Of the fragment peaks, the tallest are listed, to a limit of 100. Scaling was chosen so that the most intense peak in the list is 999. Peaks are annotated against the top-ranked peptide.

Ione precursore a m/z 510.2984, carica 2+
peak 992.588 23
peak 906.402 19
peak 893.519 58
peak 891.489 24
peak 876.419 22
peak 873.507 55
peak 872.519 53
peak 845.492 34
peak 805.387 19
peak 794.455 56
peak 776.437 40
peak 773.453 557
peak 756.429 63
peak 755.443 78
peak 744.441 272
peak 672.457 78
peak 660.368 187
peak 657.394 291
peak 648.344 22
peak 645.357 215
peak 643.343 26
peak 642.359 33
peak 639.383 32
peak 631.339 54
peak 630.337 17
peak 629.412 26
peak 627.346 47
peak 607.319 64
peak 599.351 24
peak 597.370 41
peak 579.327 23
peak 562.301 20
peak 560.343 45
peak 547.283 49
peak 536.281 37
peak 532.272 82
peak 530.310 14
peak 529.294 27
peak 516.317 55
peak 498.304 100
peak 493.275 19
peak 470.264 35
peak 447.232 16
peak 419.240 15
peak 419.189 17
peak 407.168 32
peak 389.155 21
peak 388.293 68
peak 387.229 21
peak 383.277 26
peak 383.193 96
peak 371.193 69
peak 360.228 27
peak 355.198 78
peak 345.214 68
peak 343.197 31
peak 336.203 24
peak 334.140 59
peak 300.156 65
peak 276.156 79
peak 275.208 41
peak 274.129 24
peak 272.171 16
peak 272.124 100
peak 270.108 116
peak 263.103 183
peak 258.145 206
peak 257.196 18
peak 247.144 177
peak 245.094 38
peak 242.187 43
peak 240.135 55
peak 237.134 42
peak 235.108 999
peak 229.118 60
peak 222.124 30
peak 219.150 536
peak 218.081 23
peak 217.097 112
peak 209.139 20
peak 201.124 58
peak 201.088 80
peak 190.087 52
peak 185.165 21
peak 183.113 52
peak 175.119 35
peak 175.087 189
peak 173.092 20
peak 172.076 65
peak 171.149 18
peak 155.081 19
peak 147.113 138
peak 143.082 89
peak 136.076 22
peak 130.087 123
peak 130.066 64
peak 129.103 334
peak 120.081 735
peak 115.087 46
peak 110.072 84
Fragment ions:
  147.113 y1 +K
  276.156 y2 +E
  547.283 y4 +RD
  660.368 y5 +L
  773.453 y6 +I
  387.229 y6^2
  872.519 y7 +V
  247.144 b2 +FV
  360.228 b3 +I
  629.412 b5 +LR
  744.441 b6 +D
  129.103 y1-18
  130.087 y1-17
  258.145 y2-18
  642.359 y5-18
  643.343 y5-17
  755.443 y6-18
  756.429 y6-17
  219.150 a2
  383.277 int(ILR)
  498.304 int(ILRD)
  120.081 immonium F
Best hit: FVILRDEK
Estimated confidence: 99%
Other candidates: -
PTMs: none | Calculated mass: 1018.5811 Da | Error: +1.1 ppm | Explained intensity: 43% | Bonds covered: 7 of 7 | Protein match: Tyrosine--tRNA ligase, cytoplasmic (YARS1, P54577) | Location: 275-282 | Organism: Homo sapiens | Order not fixed by the main ion series: none

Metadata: organism=Homo sapiens. Fragmentation by HCD.